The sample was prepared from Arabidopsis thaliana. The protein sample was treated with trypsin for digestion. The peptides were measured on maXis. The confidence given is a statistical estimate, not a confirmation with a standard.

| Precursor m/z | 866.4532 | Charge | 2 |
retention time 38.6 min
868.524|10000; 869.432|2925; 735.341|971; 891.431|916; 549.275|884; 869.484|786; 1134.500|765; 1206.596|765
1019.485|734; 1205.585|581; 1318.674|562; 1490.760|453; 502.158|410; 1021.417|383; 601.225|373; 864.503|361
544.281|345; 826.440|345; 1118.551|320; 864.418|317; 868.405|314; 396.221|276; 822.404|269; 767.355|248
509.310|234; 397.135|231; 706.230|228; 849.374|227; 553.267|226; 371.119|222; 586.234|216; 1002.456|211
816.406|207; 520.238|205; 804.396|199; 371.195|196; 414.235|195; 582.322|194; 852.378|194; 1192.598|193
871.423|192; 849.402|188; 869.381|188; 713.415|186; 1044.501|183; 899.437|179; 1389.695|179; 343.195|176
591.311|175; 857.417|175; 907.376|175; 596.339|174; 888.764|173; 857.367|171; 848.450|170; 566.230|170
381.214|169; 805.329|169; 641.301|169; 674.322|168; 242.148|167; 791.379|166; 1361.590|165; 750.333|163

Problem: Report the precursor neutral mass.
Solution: It is 1730.892 Da, since (m/z − 1.00728) × 2 gives that value.

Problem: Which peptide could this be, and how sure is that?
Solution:
1) LQTAISVQGVGEPYNR (99%)

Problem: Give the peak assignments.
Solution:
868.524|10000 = unknown; 869.432|2925 = unknown; 735.341|971 = y(6); 891.431|916 = y(8); 549.275|884 = y(4); 869.484|786 = unknown; 1134.500|765 = unknown; 1206.596|765 = y(11)+i
1019.485|734 = y(9); 1205.585|581 = y(11); 1318.674|562 = y(12); 1490.760|453 = y(14); 502.158|410 = unknown; 1021.417|383 = unknown; 601.225|373 = unknown; 864.503|361 = unknown
544.281|345 = unknown; 826.440|345 = unknown; 1118.551|320 = y(10); 864.418|317 = unknown; 868.405|314 = unknown; 396.221|276 = b(4)-H2O; 822.404|269 = unknown; 767.355|248 = unknown
509.310|234 = b(5)-H2O; 397.135|231 = unknown; 706.230|228 = unknown; 849.374|227 = unknown; 553.267|226 = unknown; 371.119|222 = unknown; 586.234|216 = unknown; 1002.456|211 = y(9)-NH3
816.406|207 = y(7)-H2O; 520.238|205 = unknown; 804.396|199 = unknown; 371.195|196 = unknown; 414.235|195 = b(4); 582.322|194 = unknown; 852.378|194 = unknown; 1192.598|193 = unknown
871.423|192 = unknown; 849.402|188 = unknown; 869.381|188 = unknown; 713.415|186 = b(7); 1044.501|183 = unknown; 899.437|179 = unknown; 1389.695|179 = y(13); 343.195|176 = b(3)
591.311|175 = unknown; 857.417|175 = unknown; 907.376|175 = unknown; 596.339|174 = b(6)-H2O; 888.764|173 = unknown; 857.367|171 = unknown; 848.450|170 = unknown; 566.230|170 = unknown
381.214|169 = unknown; 805.329|169 = unknown; 641.301|169 = unknown; 674.322|168 = unknown; 242.148|167 = b(2); 791.379|166 = unknown; 1361.590|165 = unknown; 750.333|163 = unknown